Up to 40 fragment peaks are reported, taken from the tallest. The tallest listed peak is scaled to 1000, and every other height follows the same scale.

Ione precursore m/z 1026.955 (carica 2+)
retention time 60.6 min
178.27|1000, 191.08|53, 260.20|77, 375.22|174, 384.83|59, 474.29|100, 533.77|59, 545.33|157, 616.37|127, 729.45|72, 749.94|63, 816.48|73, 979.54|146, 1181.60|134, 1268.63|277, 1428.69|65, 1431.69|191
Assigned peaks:
ion	m/z
y2	260.20
y3	375.22
y4	474.29
y5	545.33
y6	616.37
y7	729.45
y8	816.48
y9	979.54
y11	1181.60
y12	1268.63
y13	1431.69
Peptide candidates: {"GSMSDGSYSSDYSLAAVDLK": "firm, 99%"}
Calculated mass: 2051.8994 Da
Bond coverage: 11 of 19
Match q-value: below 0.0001
Protein: Phosphodiesterase (PDE1A, A0A8I5N413)
Location: 464-483

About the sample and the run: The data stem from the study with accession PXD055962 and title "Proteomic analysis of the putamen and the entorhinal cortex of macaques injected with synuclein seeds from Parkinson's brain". Sample details: organism: Papio (baboon). Proteins were cut into peptides with trypsin. Tandem mass spectra were obtained on Orbitrap Fusion Lumos by means of HCD fragmentation.